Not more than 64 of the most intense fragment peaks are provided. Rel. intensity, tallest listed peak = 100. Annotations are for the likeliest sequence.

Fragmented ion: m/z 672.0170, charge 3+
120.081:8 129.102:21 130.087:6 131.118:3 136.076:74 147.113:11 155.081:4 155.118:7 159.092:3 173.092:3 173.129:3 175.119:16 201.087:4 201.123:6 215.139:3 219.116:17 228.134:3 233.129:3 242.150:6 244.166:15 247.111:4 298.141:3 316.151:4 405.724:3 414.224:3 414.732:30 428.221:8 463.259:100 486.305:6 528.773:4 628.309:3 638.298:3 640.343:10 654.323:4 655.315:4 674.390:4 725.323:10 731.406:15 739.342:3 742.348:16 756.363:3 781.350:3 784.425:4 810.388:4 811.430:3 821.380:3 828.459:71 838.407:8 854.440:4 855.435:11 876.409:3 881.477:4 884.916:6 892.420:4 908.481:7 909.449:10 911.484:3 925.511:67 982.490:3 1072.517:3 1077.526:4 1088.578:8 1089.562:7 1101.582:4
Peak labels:
175.119 y1
486.305 y4
674.390 y6
731.406 y7
828.459 y8
414.732 y8^2
925.511 y9
463.259 y9^2
1088.578 y10
201.123 b2
628.309 b7
742.348 b8
855.435 b9
811.430 y8-NH3
405.724 y8-H2O^2
908.481 y9-NH3
725.323 b8-NH3
838.407 b9-NH3
909.449 b10-NH3
1072.517 b11-NH3
173.129 a2
155.081 internal PG
215.139 internal TI
228.134 internal NI
136.076 Y immonium
Potential peptides:
1. VTGNQGANIAYPPGSTPTIR, secure, 99%
Mods: none; Formula: C87H140N26O29; Theoretical neutral mass: 2013.0280 Da; Precursor error: +0.6 ppm; Intensity explained: 69%; Backbone bonds with an ion: 11 of 19; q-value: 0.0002; Observed mass: 2013.029 Da

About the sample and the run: Sample details: strain: H9c2. Protease: trypsin. MS/MS fragmentation: HCD.